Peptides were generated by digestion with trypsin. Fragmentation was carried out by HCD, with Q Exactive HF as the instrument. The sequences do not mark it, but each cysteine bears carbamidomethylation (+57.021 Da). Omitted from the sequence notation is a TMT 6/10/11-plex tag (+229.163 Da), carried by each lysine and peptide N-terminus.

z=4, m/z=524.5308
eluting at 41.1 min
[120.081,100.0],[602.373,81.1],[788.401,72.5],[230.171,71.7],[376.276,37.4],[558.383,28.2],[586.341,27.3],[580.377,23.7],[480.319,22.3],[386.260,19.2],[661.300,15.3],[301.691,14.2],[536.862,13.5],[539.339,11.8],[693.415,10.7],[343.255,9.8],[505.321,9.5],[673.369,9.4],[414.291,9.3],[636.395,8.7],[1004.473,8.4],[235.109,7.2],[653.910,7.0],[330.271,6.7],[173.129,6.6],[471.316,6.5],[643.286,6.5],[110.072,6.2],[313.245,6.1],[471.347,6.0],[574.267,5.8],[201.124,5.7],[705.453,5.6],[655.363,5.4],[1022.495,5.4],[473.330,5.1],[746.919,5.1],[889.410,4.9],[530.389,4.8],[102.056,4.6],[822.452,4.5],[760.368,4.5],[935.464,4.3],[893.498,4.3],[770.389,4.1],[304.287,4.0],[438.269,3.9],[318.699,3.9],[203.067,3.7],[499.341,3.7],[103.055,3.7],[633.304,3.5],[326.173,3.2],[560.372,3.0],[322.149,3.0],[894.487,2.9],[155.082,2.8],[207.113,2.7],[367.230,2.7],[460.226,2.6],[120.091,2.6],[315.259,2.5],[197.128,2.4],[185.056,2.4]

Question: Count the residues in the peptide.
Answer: 15 residues.

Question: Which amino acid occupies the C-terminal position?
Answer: K = lysine.

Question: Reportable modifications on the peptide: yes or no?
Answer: None to report.

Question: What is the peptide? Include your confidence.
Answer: DDNSVELTVAEGPYK 0.99

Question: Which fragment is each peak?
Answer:
imm E: 102.056
whole tag: 230.171
y3++: 318.699
y1+: 376.276
b2+: 460.226
y2+: 539.339
b3+: 574.267
a4+: 633.304
y3+: 636.395
b4-H2O+: 643.286
b4+: 661.300
y4+: 693.415
b5+: 760.368
y5+: 822.452
b6+: 889.410
y6+: 893.498

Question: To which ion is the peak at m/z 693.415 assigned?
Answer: Peak at m/z 693.415, assigned y4+: the last 4 residues (GPYK), charge 1+.

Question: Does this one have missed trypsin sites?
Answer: There are none.

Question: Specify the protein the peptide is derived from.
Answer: Glucosidase II alpha subunit (Ganab, D3ZAN3), residues 134 to 148.

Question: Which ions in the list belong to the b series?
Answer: b2, b3, b4, b5 and b6.